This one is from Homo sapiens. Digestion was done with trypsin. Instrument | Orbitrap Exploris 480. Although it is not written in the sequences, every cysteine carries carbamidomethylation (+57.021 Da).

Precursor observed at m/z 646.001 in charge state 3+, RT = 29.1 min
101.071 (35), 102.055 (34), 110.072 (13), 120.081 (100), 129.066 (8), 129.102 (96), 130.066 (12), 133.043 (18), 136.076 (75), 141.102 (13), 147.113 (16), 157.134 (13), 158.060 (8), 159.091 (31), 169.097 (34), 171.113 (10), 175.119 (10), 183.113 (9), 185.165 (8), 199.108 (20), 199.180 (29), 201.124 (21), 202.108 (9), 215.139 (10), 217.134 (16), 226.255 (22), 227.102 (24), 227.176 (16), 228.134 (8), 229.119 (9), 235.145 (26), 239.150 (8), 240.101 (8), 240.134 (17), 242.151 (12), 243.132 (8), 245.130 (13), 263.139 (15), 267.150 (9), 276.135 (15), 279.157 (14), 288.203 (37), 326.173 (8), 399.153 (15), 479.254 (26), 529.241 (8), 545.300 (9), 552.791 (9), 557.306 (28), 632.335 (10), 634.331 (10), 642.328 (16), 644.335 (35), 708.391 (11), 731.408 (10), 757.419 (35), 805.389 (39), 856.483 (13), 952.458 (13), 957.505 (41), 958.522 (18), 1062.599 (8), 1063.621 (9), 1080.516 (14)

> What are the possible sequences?
IHDYLYFQVLSPGDIR - secure

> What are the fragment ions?
101.071 imm. Q
110.072 imm. H
120.081 imm. F
136.076 imm. Y
175.119 y1
279.157 y5++
288.203 y2
529.241 b4
557.306 y5
642.328 b5
644.335 y6
757.419 y7
805.389 b6
856.483 y8
952.458 b7
1080.516 b8

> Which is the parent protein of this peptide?
Protease-associated domain-containing protein 1 (PRADC1, Q9BSG0), residues 26 to 41.

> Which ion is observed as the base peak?
You are looking at imm. F at m/z 120.081, which corresponds to the immonium ion of phenylalanine.

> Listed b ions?
b4, b5, b6, b7 and b8.